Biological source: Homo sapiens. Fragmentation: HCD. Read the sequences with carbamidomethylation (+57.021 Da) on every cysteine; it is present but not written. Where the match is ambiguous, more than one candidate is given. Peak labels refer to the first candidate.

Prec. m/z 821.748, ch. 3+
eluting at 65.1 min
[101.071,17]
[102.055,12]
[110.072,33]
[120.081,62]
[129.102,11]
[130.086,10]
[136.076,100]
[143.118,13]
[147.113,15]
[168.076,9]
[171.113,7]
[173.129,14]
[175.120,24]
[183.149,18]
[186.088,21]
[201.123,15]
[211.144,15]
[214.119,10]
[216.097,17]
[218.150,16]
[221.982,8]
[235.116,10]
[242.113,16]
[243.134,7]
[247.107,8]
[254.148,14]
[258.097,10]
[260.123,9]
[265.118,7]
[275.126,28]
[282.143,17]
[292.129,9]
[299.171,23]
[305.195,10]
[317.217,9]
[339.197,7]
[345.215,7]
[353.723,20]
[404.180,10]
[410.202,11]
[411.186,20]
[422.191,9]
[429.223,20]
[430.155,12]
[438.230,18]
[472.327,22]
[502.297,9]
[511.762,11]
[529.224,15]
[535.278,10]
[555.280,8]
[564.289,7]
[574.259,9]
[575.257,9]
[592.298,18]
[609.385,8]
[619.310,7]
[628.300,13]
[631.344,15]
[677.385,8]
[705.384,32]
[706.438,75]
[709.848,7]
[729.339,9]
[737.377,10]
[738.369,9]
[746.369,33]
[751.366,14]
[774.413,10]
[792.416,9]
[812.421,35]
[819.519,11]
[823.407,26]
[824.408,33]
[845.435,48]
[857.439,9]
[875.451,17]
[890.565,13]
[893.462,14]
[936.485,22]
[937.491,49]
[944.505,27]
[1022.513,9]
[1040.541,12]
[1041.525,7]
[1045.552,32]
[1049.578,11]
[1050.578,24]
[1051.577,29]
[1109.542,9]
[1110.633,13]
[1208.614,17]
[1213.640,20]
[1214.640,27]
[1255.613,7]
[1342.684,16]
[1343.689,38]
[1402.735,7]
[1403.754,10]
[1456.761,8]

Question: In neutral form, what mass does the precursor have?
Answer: 2462.222 Da = 3 × (m/z − 1.00728).

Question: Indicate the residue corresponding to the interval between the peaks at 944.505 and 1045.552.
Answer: The residue mass of threonine (T) is 101.048, which matches the gap of 101.047.

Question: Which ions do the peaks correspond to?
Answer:
101.071 Imm-Q
102.055 Imm-E
110.072 Imm-H
120.081 Imm-F
129.102 y1-H2O
130.086 y1-NH3
136.076 Imm-Y
143.118 internal LG-CO
147.113 y1
171.113 internal LG
186.088 internal NA
201.123 y2-NH3
216.097 internal SQ
218.150 y2
247.107 internal YT-H2O
265.118 internal YT
275.126 b2
292.129 internal QY
317.217 y3
404.180 b3-H2O
422.191 b3
430.155 internal DENA
438.230 b8-H2O++
502.297 y5
511.762 b9-H2O++
535.278 b4
555.280 b10-H2O++
564.289 b10++
592.298 b5
619.310 b11-H2O++
631.344 y6
677.385 a6
705.384 b6
709.848 b12++
729.339 y7-NH3
746.369 y7
751.366 b13-H2O++
774.413 b7-H2O
792.416 b7
845.435 y8
875.451 b8-H2O
893.462 b8
936.485 y17++
944.505 y9
1022.513 b9-H2O
1040.541 b9
1045.552 y10
1109.542 b10-H2O
1208.614 y11
1255.613 b11

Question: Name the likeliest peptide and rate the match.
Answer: HHFLGISTFSQYTVVDENAVAK
Confidence in the match: 0.99